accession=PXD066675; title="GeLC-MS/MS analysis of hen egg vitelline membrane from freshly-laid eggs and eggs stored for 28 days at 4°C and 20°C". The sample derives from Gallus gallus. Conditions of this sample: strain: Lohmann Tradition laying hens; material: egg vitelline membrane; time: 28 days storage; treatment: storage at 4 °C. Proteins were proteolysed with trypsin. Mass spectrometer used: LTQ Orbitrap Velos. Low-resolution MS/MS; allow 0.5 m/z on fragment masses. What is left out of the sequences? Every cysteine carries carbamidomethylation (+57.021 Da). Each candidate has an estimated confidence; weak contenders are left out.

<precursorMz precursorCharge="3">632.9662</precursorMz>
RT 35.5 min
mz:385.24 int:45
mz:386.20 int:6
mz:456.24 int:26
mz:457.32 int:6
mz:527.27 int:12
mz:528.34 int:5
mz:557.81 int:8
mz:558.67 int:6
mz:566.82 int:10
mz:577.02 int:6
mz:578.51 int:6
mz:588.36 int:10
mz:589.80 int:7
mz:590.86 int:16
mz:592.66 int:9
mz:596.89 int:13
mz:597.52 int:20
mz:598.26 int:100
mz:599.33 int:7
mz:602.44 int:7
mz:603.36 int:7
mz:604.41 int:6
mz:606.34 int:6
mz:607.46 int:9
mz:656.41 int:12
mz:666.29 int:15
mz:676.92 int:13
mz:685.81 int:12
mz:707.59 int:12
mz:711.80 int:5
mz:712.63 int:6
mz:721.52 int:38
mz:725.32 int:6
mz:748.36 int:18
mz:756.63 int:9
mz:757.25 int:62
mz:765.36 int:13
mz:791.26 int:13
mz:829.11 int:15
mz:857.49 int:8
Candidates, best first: {"HGEDAGVVCSGTAEAAPLR": 0.90}
Modifications: only the fixed ones
Molecular formula: C77H125N25O29S
Calculated mass: 1895.8796 Da
Explained intensity: 46%
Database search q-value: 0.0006
What each peak is:
m/z 757.25: b16^2
m/z 385.24: y3
m/z 721.52: b15^2
m/z 456.24: y4
m/z 666.29: b7
m/z 676.92: b14-H2O^2
m/z 765.36: b8
m/z 527.27: y5
m/z 656.41: y6
m/z 566.82: y11^2
m/z 607.46: y12-H2O^2
m/z 557.81: y11-H2O^2
m/z 386.20: y3 iso1
m/z 457.32: y4 iso1
m/z 528.34: y5 iso1